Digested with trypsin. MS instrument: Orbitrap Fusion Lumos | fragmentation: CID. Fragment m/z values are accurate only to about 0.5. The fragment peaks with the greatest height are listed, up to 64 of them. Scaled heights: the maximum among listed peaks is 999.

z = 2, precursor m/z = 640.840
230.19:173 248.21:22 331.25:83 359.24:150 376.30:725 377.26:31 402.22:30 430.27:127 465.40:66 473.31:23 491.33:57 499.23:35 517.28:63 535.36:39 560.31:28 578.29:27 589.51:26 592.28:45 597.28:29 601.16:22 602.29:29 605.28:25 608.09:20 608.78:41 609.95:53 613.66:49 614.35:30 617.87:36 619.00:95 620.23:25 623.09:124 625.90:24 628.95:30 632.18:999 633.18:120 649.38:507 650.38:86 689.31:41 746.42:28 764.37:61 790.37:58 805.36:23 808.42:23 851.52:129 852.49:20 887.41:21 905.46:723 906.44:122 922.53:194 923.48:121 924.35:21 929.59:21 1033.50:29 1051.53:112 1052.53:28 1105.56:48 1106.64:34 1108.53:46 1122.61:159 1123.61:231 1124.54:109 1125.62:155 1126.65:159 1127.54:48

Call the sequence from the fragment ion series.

Precursor m/z 640.840, charge 2+, neutral mass 1279.665 Da.

y series (read from the C-terminus; start 19.018, water plus a proton):
y1 376.30: +357.28 = K(+229.16)
y2 491.33: +115.03 = D
y3 592.28: +100.95 = T
y4 649.38: +57.10 = G
y5 764.37: +114.99 = D
y6 851.52: +87.15 = S
y7 922.53: +71.01 = A
From the end of the y ladder to the whole peptide (MH+): 358.14 = E with the terminal +229.16

b series | from N-terminus | start H+ (1.007):
b1 359.24: +358.23 = E with the terminal +229.16
b2 430.27: +71.03 = A
b3 517.28: +87.01 = S
b5 689.31: +172.03 = possibly A + T, or D + G (order not shown)
b6 790.37: +101.06 = T
b7 905.46: +115.09 = D
Last b ion to MH+ minus water: 357.20 = K(+229.16)

The matching peptide is [TMT6plex]-EASDGTDK[TMT6plex]; 1279.666 Da is its calculated mass.

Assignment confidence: almost certain, 99%
Peak annotations: 331.25 a1 | 359.24 b1 | 376.30 y1 | 377.26 y1 isotope | 402.22 a2 | 430.27 b2 | 473.31 y2-H2O | 491.33 y2 | 499.23 b3-H2O | 517.28 b3 | 592.28 y3 | 614.35 b4-H2O | 632.18 parent-H2O^2 | 649.38 y4 | 650.38 y4 isotope | 689.31 b5 | 746.42 y5-H2O | 764.37 y5 | 790.37 b6 | 851.52 y6 | 852.49 y6 isotope | 887.41 b7-H2O | 905.46 b7 | 906.44 b7 isotope | 922.53 y7 | 923.48 y7 isotope